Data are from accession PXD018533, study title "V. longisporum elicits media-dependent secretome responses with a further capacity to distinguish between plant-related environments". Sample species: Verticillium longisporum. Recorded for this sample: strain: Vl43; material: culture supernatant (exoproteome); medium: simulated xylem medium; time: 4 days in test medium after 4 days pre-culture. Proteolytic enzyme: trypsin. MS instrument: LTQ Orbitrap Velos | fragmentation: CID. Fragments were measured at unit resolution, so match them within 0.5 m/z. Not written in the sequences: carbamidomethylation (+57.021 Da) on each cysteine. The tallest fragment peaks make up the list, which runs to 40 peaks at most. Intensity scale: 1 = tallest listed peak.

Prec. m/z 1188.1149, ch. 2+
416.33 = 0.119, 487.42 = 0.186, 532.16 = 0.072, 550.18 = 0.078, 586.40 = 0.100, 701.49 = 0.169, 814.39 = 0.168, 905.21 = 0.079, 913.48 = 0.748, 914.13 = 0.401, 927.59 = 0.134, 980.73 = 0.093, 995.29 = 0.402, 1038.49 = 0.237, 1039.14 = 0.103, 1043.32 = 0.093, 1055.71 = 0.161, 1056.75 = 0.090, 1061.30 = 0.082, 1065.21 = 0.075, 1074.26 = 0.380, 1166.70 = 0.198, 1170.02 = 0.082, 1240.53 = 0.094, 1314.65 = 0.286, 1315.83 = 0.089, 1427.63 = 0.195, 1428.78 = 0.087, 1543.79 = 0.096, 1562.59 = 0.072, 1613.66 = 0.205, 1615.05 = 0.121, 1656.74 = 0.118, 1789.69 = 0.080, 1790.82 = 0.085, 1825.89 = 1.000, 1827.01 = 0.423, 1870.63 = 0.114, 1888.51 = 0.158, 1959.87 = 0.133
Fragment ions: 416.33 (y4); 487.42 (y5); 586.40 (y6); 701.49 (y7); 814.39 (y8); 927.59 (y9); 1055.71 (y10); 1314.65 (y12); 1427.63 (y13); 1613.66 (y15); 1825.89 (y17); 913.48 (y17++); 995.29 (y18++); 1074.26 (y20++); 550.18 (b5); 1061.30 (b10); 1789.69 (b16); 1959.87 (b18); 1166.70 (y11-NH3); 1065.21 (y20-H2O++); 532.16 (b5-H2O); 1043.32 (b10-H2O); 1543.79 (b14-H2O); 1656.74 (b15-H2O); 1870.63 (b17-H2O); 1038.49 (y19++ or y10-NH3); 1056.75 (y10 isotope); 1315.83 (y12 isotope); 1428.78 (y13 isotope); 1790.82 (b16 isotope); 1827.01 (y17 isotope)
Interpretation: EVASYPDGELMQQILDVAGVLK [high, 99%]
PTMs: none | Chemical formula: C105H171N25O35S | Calculated monoisotopic mass: 2374.2090 Da